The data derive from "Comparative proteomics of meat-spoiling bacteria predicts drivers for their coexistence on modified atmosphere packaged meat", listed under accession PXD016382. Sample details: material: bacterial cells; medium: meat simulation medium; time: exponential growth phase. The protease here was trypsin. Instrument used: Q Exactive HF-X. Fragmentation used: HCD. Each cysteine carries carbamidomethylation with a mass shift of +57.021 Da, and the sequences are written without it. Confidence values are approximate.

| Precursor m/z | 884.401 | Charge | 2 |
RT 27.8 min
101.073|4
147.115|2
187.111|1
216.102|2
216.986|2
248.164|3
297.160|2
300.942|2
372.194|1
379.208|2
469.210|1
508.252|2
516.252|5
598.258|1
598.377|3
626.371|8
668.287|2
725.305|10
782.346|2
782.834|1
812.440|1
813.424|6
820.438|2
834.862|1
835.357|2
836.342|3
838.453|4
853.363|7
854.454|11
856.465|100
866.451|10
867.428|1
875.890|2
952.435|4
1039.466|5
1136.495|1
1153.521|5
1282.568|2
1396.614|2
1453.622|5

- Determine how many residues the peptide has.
  Number of residues: 16.

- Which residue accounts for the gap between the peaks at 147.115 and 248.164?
  For a gap of 101.049, the match is threonine (T), with residue mass 101.048.

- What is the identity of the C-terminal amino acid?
  Lysine (K)

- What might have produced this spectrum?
  - VSQGNENSVQGCEMTK - almost certain, 99%

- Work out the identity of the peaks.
  Imm-Q 101.073, y1+ 147.115, b2+ 187.111, y2+ 248.164, b3-H2O+ 297.160, b4+ 372.194, y3+ 379.208, b5-NH3+ 469.210, y4+ 508.252, b6-NH3+ 598.258, y5+ 668.287, y6+ 725.305, y14-H2O++ 782.346, y14-NH3++ 782.834, y15++ 834.862, y7-H2O+ 835.357, y7-NH3+ 836.342, y7+ 853.363, p-NH3++ 875.890, y8+ 952.435, y9+ 1039.466, y10-NH3+ 1136.495, y10+ 1153.521, y11+ 1282.568, y12+ 1396.614, y13+ 1453.622